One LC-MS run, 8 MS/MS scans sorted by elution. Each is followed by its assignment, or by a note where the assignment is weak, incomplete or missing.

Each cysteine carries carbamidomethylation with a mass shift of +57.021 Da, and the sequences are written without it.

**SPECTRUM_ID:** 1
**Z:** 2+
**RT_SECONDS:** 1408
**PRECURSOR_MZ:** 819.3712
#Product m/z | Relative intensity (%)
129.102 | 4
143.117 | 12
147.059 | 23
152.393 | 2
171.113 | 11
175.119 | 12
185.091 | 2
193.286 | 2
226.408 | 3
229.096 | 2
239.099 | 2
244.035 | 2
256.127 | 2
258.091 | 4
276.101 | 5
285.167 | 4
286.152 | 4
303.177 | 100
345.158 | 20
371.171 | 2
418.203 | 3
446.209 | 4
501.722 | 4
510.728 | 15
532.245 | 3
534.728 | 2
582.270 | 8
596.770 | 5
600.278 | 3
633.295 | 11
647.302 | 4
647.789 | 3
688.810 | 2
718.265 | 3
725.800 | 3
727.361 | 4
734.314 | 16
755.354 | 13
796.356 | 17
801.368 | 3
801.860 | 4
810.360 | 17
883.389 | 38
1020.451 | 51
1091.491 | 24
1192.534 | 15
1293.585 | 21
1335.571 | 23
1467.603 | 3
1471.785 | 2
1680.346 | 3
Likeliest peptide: unassigned

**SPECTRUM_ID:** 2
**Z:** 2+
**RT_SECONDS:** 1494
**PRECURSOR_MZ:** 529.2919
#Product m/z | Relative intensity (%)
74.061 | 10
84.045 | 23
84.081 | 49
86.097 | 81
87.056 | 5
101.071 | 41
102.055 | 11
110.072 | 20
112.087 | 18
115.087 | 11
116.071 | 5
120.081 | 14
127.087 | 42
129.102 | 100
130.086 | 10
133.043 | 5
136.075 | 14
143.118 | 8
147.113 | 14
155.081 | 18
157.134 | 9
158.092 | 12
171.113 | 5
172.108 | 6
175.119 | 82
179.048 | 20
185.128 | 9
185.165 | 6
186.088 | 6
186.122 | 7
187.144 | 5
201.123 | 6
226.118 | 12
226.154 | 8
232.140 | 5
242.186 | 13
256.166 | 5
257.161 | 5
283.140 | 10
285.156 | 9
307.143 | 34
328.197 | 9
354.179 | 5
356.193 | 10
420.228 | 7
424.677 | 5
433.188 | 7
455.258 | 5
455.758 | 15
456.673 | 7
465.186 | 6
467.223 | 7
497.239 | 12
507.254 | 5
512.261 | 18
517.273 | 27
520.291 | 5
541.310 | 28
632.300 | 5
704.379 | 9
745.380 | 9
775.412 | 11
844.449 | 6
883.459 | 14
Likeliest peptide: not identified
Several fragments fit a peptide of similar m/z: GPQAANVIKC [z=2] - 155.08 = b2; 179.05 = y1; 283.14 = b3; 307.14 = y2; 354.18 = b4; 420.23 = y3; 704.38 = y6; 775.41 = y7

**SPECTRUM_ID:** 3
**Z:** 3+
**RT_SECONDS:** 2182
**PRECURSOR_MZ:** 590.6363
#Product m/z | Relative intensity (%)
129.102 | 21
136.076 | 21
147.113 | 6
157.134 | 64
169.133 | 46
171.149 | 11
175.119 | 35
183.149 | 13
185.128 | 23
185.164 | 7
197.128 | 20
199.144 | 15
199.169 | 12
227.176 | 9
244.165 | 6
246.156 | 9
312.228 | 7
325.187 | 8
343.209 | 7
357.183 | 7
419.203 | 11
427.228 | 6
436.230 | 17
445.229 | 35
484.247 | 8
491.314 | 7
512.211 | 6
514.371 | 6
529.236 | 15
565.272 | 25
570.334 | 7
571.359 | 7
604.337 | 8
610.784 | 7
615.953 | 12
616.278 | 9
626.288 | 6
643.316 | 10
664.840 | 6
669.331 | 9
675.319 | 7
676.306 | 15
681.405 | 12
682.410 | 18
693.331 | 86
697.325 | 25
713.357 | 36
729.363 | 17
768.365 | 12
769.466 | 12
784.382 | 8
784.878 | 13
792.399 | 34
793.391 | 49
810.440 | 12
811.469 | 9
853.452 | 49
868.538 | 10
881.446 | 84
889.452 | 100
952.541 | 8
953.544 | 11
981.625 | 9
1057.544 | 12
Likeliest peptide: no reliable match

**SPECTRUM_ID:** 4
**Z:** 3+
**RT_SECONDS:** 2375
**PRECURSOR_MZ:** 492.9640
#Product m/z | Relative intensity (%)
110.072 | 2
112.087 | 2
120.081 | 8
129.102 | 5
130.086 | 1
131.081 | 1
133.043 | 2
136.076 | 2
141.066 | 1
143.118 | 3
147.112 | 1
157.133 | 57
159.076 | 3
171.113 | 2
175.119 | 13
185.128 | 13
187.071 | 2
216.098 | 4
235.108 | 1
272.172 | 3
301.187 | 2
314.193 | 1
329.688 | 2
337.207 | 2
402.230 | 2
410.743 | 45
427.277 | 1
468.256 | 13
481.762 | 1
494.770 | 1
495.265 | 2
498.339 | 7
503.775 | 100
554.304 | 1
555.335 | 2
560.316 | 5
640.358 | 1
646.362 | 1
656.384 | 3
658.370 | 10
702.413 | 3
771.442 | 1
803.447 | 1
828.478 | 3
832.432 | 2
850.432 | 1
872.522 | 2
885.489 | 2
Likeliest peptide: not identified

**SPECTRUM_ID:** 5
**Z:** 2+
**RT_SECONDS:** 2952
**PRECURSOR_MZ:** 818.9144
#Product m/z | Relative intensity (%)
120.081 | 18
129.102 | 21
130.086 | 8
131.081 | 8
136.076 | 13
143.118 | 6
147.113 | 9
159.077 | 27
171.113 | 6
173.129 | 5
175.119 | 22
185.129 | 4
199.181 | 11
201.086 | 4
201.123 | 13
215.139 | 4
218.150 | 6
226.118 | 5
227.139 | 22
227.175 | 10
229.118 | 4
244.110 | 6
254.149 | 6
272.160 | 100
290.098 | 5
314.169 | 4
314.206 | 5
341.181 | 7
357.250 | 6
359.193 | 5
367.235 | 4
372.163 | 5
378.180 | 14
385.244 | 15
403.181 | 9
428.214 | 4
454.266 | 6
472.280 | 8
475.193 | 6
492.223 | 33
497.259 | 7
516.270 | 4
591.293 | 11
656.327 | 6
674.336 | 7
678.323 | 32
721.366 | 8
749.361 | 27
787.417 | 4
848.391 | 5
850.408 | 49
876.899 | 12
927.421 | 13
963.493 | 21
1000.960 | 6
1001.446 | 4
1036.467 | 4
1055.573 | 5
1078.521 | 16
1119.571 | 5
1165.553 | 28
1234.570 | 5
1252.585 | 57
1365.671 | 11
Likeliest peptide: not identified

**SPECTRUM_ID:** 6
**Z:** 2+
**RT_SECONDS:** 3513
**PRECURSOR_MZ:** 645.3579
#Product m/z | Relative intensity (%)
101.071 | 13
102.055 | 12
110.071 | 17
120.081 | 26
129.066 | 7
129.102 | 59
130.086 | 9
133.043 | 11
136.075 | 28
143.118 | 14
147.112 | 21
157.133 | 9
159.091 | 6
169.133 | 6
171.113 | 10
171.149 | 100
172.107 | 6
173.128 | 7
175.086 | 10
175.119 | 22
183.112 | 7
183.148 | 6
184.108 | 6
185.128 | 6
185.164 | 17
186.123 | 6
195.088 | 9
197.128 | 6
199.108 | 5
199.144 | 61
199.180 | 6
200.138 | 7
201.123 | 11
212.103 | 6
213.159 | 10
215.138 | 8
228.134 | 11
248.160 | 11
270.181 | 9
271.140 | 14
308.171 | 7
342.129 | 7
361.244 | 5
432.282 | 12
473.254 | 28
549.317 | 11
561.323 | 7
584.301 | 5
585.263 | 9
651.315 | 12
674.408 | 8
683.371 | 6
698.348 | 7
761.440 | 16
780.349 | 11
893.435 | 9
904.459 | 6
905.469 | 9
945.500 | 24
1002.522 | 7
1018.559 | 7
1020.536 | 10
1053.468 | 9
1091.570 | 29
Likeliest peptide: no reliable match

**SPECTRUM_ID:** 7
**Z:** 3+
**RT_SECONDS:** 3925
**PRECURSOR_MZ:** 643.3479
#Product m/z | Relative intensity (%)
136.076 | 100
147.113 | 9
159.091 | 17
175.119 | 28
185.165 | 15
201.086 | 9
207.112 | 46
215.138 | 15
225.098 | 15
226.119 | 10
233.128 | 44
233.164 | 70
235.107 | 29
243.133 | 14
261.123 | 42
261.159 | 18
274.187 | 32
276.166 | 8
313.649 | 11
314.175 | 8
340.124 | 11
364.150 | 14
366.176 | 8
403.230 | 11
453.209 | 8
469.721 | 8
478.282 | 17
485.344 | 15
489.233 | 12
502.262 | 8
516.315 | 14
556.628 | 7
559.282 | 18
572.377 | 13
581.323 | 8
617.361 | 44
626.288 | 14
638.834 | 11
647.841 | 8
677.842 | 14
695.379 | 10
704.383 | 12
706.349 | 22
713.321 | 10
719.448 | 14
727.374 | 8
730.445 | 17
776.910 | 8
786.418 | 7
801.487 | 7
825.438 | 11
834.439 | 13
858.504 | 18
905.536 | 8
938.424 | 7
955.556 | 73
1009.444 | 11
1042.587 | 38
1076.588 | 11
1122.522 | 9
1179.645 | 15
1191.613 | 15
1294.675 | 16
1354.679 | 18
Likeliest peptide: none found
Several fragments fit a peptide of similar m/z: YAELVYDGNWFSPLKK [z=3] - 147.11 = y1; 235.11 = b2; 364.15 = b3; 485.34 = y4; 572.38 = y5; 719.45 = y6; 1076.59 = y9; 1191.61 = y10; 1354.68 = y11

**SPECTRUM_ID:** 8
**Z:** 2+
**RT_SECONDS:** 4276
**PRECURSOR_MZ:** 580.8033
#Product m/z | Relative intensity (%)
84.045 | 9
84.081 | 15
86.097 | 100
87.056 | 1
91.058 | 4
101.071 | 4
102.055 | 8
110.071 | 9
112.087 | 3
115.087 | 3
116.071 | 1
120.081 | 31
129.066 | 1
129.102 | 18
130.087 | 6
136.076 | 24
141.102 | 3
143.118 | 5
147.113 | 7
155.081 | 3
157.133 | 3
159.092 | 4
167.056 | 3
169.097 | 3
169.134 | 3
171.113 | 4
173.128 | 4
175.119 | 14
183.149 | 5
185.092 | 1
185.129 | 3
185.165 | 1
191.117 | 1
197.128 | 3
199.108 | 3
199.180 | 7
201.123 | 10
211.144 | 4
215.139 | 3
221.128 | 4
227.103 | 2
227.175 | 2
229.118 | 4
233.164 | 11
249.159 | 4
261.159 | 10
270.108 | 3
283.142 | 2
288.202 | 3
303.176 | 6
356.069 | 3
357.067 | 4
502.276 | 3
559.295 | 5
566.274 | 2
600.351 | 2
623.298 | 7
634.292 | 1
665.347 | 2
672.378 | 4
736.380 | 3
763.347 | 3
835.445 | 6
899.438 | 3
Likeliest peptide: not identified

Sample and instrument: Sampled organism(s): Moorella thermoacetica ATCC 39073. Recorded for this sample: strain: ATCC 39073; material: spores; treatment: sporulation at 55 °C; medium: meat liver agar; extract: total spore protein extract. Digested with trypsin. Peptides were fragmented with HCD and the spectra were recorded on Exactive Plus.